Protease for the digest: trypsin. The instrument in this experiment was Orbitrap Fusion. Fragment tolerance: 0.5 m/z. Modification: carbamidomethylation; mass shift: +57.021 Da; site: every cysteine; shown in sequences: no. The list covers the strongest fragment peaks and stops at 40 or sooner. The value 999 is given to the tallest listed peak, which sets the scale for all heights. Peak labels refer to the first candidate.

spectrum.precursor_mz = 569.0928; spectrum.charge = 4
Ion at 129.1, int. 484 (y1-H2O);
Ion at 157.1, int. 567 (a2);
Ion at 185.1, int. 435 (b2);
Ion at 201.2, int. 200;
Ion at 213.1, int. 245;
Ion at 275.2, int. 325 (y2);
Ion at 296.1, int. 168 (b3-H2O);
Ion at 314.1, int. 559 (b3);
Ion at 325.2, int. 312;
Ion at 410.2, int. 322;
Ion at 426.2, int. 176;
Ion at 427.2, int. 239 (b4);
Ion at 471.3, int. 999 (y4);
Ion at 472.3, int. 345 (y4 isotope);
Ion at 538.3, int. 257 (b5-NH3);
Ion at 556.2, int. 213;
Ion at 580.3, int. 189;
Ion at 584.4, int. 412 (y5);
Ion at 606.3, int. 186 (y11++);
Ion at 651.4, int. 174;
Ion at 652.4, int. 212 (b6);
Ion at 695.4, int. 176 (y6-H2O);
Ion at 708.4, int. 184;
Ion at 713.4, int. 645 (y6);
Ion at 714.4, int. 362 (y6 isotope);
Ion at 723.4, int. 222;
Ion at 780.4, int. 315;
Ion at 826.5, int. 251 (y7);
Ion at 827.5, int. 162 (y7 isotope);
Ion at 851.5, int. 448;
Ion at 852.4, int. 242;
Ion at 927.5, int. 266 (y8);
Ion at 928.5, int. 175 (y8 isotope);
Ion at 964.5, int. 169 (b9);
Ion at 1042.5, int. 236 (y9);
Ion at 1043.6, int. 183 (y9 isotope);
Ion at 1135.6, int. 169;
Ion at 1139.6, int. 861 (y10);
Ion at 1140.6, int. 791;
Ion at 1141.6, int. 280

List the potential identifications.
- LAELKPIAQVAPDTIELPVKK 0.99

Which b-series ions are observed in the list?
b2, b3, b4, b6 and b9.